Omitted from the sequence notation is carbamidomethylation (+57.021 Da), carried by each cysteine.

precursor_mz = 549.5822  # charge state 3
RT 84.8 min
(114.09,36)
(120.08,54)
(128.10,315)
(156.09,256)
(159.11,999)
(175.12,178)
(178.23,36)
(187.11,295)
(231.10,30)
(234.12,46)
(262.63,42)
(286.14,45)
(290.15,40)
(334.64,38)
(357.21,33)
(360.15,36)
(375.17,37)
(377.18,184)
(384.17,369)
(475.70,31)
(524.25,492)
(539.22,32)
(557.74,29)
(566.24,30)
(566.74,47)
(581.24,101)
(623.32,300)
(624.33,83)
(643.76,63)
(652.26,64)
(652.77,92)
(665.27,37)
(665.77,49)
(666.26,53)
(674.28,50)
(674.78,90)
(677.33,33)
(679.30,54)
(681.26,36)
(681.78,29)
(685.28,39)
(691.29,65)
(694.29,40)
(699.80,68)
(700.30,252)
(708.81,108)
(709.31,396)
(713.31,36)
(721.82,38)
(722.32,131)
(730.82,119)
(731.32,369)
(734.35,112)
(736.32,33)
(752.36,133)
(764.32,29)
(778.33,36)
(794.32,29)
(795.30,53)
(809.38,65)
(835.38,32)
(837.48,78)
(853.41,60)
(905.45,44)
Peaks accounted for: 120.08 (immonium F); 159.11 (a2); 175.12 (y1); 187.11 (b2); 231.10 (int. TE); 262.63 (y4(2+)); 290.15 (y2); 357.21 (b4); 360.15 (y3-NH3); 377.18 (y3); 524.25 (y4); 623.32 (y5); 665.27 (y12-H2O(2+)); 665.77 (y12-H2O(2+) isotope); 674.28 (y12(2+)); 721.82 (y13-H2O(2+)); 730.82 (y13(2+)); 734.35 (y6-H2O); 752.36 (y6); 794.32 (b8); 853.41 (y7)
Suggested sequence: SVLGDVGITEVFSDR plus an iron(III) ion in place of three protons (+52.911 Da), site not determined
P(correct): 0.90
Taxon: Bos taurus

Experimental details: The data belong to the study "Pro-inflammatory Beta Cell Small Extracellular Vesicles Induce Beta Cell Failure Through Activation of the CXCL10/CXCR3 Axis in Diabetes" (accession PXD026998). Species of origin: Mus musculus. The peptides result from digestion with trypsin. Precursors were fragmented using HCD; instrument: Orbitrap Fusion Lumos.